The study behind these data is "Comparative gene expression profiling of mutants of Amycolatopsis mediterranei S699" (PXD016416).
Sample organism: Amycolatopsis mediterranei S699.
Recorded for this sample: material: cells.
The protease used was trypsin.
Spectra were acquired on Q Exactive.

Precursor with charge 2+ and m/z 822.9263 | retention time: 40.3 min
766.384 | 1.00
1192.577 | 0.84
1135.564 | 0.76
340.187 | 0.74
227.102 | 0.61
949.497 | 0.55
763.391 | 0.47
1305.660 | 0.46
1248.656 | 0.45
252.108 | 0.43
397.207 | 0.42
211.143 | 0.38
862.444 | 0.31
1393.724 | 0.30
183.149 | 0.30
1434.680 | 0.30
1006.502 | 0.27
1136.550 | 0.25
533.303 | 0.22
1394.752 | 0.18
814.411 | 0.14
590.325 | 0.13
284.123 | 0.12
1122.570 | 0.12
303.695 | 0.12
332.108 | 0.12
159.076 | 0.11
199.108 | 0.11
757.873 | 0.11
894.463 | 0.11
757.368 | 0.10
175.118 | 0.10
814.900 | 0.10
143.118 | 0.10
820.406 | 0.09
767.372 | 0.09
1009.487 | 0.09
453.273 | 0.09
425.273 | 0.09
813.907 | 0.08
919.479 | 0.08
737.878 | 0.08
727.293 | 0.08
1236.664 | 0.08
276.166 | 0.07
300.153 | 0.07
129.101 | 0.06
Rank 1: HNSALLDEGTLYVGR
ID confidence: highly likely
Could also be: none
Mods: none
Formula: C71H113N21O24
Theoretical neutral mass: 1643.8267 Da
Precursor error: +6.9 ppm
Share of listed intensity explained: 13%
From protein: Phosphatase (RAM_47580, A0A9R0UFK4)
Location: 405-419
Neutral mass: 1643.838 Da
Ion assignments: 175.118: y1 | 252.108: b2 | 590.325: y5-NH3 | 813.907: parent-H2O++ | 814.411: parent-NH3++ | 894.463: y8 | 1009.487: y9 | 1122.570: y10 | 1393.724: y13